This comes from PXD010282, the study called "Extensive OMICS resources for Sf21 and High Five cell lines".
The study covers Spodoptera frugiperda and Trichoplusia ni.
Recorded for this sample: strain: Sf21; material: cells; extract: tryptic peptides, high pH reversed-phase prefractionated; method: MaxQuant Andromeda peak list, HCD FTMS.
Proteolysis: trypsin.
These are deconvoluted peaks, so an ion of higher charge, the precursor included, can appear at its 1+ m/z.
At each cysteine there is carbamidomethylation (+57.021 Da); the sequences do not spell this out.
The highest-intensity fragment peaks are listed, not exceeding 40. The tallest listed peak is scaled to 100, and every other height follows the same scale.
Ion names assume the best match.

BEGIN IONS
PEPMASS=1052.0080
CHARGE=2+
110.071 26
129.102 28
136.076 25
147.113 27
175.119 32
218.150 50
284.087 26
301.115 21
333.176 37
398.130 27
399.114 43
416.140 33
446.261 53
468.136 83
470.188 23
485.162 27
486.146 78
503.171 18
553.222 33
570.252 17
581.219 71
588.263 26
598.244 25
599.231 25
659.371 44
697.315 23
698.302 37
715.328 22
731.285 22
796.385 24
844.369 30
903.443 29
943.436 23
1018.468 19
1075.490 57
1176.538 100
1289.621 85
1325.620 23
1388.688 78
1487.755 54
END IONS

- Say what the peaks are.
  147.113 is y1, 218.150 is y2, 333.176 is y3, 446.261 is y4, 659.371 is y6, 903.443 is y8, 1018.468 is y9, 1075.490 is y10, 1176.538 is y11, 1289.621 is y12, 1388.688 is y13, 1487.755 is y14, 301.115 is b3, 416.140 is b4, 503.171 is b5, 715.328 is b7, 129.102 is y1-H2O, 284.087 is b3-NH3, 398.130 is b4-H2O, 399.114 is b4-NH3, 485.162 is b5-H2O, 486.146 is b5-NH3, 598.244 is b6-H2O, 599.231 is b6-NH3, 697.315 is b7-H2O, 698.302 is b7-NH3, 796.385 is b8-H2O

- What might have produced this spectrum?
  {"QGDDSIVVITGDEDNVLDAK": "99%"}